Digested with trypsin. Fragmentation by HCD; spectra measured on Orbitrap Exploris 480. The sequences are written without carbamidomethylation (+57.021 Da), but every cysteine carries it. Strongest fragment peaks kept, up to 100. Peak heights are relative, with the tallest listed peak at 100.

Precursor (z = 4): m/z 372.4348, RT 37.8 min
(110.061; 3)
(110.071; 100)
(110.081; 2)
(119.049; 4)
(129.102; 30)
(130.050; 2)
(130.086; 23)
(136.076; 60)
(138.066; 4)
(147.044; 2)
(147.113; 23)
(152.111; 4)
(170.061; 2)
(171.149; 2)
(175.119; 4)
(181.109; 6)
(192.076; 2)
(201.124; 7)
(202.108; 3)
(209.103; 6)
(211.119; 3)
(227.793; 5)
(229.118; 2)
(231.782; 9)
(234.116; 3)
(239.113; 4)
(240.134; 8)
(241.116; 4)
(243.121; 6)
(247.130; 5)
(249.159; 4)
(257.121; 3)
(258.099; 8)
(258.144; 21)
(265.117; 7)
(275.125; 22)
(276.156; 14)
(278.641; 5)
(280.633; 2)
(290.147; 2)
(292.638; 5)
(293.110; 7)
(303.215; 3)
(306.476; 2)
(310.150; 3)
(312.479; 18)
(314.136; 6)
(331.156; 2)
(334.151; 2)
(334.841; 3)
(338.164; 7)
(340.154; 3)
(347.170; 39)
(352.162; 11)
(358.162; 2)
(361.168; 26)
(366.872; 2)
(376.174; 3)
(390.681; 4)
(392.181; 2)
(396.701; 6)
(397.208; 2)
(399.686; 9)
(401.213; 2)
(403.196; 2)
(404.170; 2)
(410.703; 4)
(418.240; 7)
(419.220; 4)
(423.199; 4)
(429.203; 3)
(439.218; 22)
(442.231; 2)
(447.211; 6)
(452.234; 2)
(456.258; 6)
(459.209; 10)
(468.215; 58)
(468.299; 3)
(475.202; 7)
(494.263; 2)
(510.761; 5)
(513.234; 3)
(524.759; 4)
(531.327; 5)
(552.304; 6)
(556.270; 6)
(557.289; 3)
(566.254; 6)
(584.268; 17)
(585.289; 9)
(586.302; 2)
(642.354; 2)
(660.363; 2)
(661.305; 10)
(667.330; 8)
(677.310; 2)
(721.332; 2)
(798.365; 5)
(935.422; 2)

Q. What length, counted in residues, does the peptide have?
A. The peptide has 12 residues.

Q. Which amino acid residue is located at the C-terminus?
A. K, that is, lysine.

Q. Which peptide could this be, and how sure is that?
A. HHTHAHVDIYEK
P(correct): 99%

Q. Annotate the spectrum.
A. 110.071 (immonium H), 129.102 (y1-H2O), 130.086 (y1-NH3), 136.076 (immonium Y), 138.066 (b2++), 147.113 (y1), 181.109 (int. HA-CO), 201.124 (int. DI-CO), 209.103 (int. HA), 211.119 (int. HT-CO), 229.118 (int. DI), 239.113 (int. HT), 241.116 (b6+++), 247.130 (a2), 257.121 (b4++), 258.144 (y2-H2O), 275.125 (b2), 276.156 (y2), 292.638 (b5++), 310.150 (int. THA), 312.479 (b8+++), 352.162 (b6-H2O++), 358.162 (b3-H2O), 361.168 (b6++), 376.174 (b3), 392.181 (int. DIY), 410.703 (b7++), 423.199 (int. AHVD), 439.218 (y3), 447.211 (int. HTHA), 452.234 (y7++), 459.209 (b8-H2O++), 468.215 (b8++), 513.234 (b4), 524.759 (b9++), 552.304 (y4), 566.254 (b5-H2O), 584.268 (b5), 667.330 (y5), 721.332 (b6), 935.422 (b8)

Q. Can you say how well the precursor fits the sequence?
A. A theoretical m/z of 372.4351 puts the error at -0.8 ppm.

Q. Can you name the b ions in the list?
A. b2, b3, b4, b5, b6, b7, b8 and b9.